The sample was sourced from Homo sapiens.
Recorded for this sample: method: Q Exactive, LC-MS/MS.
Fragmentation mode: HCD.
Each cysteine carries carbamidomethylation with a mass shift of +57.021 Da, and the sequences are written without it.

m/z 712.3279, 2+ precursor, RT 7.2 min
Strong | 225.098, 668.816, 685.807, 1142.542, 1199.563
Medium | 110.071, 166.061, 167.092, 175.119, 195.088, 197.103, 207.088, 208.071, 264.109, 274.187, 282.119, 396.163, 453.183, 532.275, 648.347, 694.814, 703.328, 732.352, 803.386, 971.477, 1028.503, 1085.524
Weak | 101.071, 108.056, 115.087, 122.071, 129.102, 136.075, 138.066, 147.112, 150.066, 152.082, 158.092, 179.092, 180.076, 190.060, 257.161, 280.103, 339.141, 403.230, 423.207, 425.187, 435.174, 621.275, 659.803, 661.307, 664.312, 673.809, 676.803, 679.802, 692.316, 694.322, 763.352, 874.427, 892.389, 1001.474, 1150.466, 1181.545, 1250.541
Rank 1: SHGGGGPAAAEEEVR, 90%
Modified residues: none
Elemental formula: C57H90N20O23
Bonds covered: 14 of 14
Protein match: Diacylglycerol O-acyltransferase 1 (DGAT1, O75907)
Residues whose order the peaks leave open: none
Marked peaks: b2 at 225.10, y13 at 1199.56, y12 at 1142.54, y14^2 at 668.82, immonium H at 110.07, a2 at 197.10, b3 at 282.12, y9 at 971.48, y1 at 175.12, y2 at 274.19, y6 at 732.35, internal HG at 195.09, y10 at 1028.50, parent-H2O^2 at 703.33, y7 at 803.39, y11 at 1085.52, internal HG-CO at 167.09, b6 at 453.18, y4 at 532.28, b2-H2O at 207.09, b3-H2O at 264.11, b5 at 396.16, b4 at 339.14, b9 at 692.32, y8 at 874.43, b13 at 1150.47, y3 at 403.23, b8 at 621.28, b6-H2O at 435.17, b11 at 892.39, y13-H2O at 1181.55, y14-H2O^2 at 659.80, b10 at 763.35, y1-NH3 at 158.09, y2-NH3 at 257.16, a9 at 664.31, a6 at 425.19